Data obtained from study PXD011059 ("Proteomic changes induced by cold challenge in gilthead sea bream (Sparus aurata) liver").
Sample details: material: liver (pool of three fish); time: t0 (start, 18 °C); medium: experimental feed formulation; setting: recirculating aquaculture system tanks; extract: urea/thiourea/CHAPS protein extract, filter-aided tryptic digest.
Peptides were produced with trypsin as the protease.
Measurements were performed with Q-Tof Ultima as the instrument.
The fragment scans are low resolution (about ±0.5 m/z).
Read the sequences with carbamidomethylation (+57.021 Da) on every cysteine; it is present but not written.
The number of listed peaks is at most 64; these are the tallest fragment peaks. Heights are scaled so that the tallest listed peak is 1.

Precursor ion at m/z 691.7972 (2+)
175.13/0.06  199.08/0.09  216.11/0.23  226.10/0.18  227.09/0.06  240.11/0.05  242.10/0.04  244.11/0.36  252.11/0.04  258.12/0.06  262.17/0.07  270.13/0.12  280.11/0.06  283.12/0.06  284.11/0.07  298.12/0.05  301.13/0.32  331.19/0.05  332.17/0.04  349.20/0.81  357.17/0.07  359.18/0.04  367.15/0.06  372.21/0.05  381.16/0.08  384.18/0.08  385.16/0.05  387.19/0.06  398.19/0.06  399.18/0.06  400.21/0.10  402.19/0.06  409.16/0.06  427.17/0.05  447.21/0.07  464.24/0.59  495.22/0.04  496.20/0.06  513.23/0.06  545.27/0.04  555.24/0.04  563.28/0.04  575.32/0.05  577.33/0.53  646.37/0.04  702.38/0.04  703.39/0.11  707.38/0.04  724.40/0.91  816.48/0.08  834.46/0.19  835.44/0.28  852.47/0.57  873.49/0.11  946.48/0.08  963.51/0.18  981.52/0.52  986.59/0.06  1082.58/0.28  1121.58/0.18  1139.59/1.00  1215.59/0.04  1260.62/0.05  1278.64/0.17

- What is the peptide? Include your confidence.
  - NEGTEQFIDSSR	99%

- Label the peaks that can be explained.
  175.13 [y(1)]; 262.17 [y(2)]; 349.20 [y(3)]; 464.24 [y(4)]; 577.33 [y(5)]; 724.40 [y(6)]; 852.47 [y(7)]; 981.52 [y(8)]; 1082.58 [y(9)]; 1139.59 [y(10)]; 244.11 [b(2)]; 301.13 [b(3)]; 402.19 [b(4)]; 331.19 [y(3)-H2O]; 447.21 [y(4)-NH3]; 707.38 [y(6)-NH3]; 834.46 [y(7)-H2O]; 835.44 [y(7)-NH3]; 963.51 [y(8)-H2O]; 226.10 [b(2)-H2O]; 283.12 [b(3)-H2O]; 284.11 [b(3)-NH3]; 384.18 [b(4)-H2O]; 513.23 [b(5)-H2O]; 216.11 [a(2)]; 1121.58 [b(10) or y(10)-H2O]

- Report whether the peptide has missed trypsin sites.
  Zero missed sites.

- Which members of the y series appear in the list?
  y1, y2, y3, y4, y5, y6, y7, y8, y9 and y10.